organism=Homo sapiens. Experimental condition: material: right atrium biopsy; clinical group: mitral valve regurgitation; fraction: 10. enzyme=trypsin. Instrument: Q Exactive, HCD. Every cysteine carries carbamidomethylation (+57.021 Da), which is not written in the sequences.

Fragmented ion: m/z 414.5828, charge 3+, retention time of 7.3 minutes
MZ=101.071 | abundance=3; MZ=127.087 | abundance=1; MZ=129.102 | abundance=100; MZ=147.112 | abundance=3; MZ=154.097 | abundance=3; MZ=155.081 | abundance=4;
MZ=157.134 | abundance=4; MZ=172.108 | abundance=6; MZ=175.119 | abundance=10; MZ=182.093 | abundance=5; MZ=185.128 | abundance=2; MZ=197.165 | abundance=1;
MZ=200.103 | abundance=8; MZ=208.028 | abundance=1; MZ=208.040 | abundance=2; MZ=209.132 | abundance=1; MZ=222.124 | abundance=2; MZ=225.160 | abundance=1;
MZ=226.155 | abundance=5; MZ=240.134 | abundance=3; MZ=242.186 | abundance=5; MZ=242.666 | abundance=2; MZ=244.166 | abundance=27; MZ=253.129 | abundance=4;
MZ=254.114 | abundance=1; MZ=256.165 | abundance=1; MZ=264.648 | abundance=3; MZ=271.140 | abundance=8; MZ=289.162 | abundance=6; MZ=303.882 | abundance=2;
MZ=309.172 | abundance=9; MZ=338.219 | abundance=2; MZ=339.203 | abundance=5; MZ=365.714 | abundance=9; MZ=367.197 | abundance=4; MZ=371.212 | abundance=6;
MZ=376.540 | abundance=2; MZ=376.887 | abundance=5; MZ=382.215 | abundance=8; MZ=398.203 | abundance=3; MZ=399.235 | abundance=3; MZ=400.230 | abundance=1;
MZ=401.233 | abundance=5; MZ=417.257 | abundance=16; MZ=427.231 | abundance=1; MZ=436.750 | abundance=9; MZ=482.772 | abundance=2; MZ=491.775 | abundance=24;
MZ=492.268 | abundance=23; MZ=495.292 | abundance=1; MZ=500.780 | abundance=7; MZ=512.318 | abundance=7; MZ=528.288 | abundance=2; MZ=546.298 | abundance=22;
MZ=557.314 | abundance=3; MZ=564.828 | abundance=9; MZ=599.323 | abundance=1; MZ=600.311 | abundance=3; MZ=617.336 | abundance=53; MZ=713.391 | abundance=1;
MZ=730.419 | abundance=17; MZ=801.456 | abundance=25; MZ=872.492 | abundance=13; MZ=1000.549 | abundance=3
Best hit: LKQAAIAEKNR (0.99)
Modified residues: none
Formula: C53H96N18O16
Theoretical neutral mass: 1240.7252 Da
Precursor error: +1.1 ppm
Explained intensity: 62%
Backbone bonds with an ion: 10 of 10
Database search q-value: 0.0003
Observed mass: 1240.727 Da
Matched peaks:
MZ=101.071 | abundance=3 | ann=imm Q; MZ=127.087 | abundance=1 | ann=?; MZ=129.102 | abundance=100 | ann=?; MZ=147.112 | abundance=3 | ann=?; MZ=154.097 | abundance=3 | ann=?; MZ=155.081 | abundance=4 | ann=?;
MZ=157.134 | abundance=4 | ann=internal-AI-CO; MZ=172.108 | abundance=6 | ann=internal-QA-CO; MZ=175.119 | abundance=10 | ann=y1+; MZ=182.093 | abundance=5 | ann=?; MZ=185.128 | abundance=2 | ann=internal-AI; MZ=197.165 | abundance=1 | ann=?;
MZ=200.103 | abundance=8 | ann=internal-QA; MZ=208.028 | abundance=1 | ann=?; MZ=208.040 | abundance=2 | ann=?; MZ=209.132 | abundance=1 | ann=y3++; MZ=222.124 | abundance=2 | ann=?; MZ=225.160 | abundance=1 | ann=b2-NH3+;
MZ=226.155 | abundance=5 | ann=?; MZ=240.134 | abundance=3 | ann=?; MZ=242.186 | abundance=5 | ann=b2+; MZ=242.666 | abundance=2 | ann=?; MZ=244.166 | abundance=27 | ann=?; MZ=253.129 | abundance=4 | ann=?;
MZ=254.114 | abundance=1 | ann=?; MZ=256.165 | abundance=1 | ann=internal-AAI; MZ=264.648 | abundance=3 | ann=y4-H2O++; MZ=271.140 | abundance=8 | ann=internal-QAA; MZ=289.162 | abundance=6 | ann=y2+; MZ=303.882 | abundance=2 | ann=?;
MZ=309.172 | abundance=9 | ann=y5++; MZ=338.219 | abundance=2 | ann=?; MZ=339.203 | abundance=5 | ann=?; MZ=365.714 | abundance=9 | ann=y6++; MZ=367.197 | abundance=4 | ann=?; MZ=371.212 | abundance=6 | ann=?;
MZ=376.540 | abundance=2 | ann=?; MZ=376.887 | abundance=5 | ann=y10+++; MZ=382.215 | abundance=8 | ann=?; MZ=398.203 | abundance=3 | ann=?; MZ=399.235 | abundance=3 | ann=internal-KQAA; MZ=400.230 | abundance=1 | ann=y3-NH3+;
MZ=401.233 | abundance=5 | ann=y7++; MZ=417.257 | abundance=16 | ann=y3+; MZ=427.231 | abundance=1 | ann=?; MZ=436.750 | abundance=9 | ann=y8++; MZ=482.772 | abundance=2 | ann=?; MZ=491.775 | abundance=24 | ann=y9-H2O++;
MZ=492.268 | abundance=23 | ann=y9-NH3++; MZ=495.292 | abundance=1 | ann=b5-NH3+; MZ=500.780 | abundance=7 | ann=y9++; MZ=512.318 | abundance=7 | ann=b5+; MZ=528.288 | abundance=2 | ann=y4-H2O+; MZ=546.298 | abundance=22 | ann=y4+;
MZ=557.314 | abundance=3 | ann=?; MZ=564.828 | abundance=9 | ann=y10++; MZ=599.323 | abundance=1 | ann=y5-H2O+; MZ=600.311 | abundance=3 | ann=y5-NH3+; MZ=617.336 | abundance=53 | ann=y5+; MZ=713.391 | abundance=1 | ann=y6-NH3+;
MZ=730.419 | abundance=17 | ann=y6+; MZ=801.456 | abundance=25 | ann=y7+; MZ=872.492 | abundance=13 | ann=y8+; MZ=1000.549 | abundance=3 | ann=y9+